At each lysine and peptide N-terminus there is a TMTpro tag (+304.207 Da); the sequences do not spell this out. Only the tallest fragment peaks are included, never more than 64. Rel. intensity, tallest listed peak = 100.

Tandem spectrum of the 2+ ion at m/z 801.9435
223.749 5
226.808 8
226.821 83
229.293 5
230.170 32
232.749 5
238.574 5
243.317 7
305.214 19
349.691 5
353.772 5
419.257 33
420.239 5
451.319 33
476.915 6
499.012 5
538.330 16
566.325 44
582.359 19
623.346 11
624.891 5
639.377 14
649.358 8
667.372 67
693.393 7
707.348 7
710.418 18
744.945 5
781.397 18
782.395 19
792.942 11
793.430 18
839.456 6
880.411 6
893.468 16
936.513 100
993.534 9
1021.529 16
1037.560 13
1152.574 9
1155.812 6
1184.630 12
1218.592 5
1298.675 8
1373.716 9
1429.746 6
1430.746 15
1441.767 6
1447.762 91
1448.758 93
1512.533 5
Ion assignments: 305.214 intact tag, 419.257 b1, 451.319 y1, 538.330 a2, 566.325 b2, 582.359 y2, 639.377 a3, 649.358 b3-H2O, 667.372 b3, 693.393 y3-NH3, 710.418 y3, 792.942 p-H2O^2, 793.430 p-NH3^2, 839.456 y4, 893.468 b5, 936.513 y5, 993.534 a6, 1021.529 b6, 1037.560 y6, 1152.574 b7, 1184.630 y7
Candidate peptides:
- NFTPEQMK (very strong)
Theoretical neutral mass: 1601.8733 Da | Source protein: Regulatory protein (phcB, Q6MIS7) | Species: Bdellovibrio bacteriovorus | Measured neutral mass: 1601.872 Da

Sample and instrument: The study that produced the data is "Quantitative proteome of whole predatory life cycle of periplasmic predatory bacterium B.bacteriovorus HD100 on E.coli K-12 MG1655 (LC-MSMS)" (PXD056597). The biological source of the sample is Bdellovibrio bacteriovorus HD100. Experimental condition: strain: HD100 and K-12 MG1655; material: cell pellet; genotype: wild type; medium: Ca/HEPES buffer. Peptides were produced with trypsin as the protease. Acquired on Orbitrap Fusion Lumos.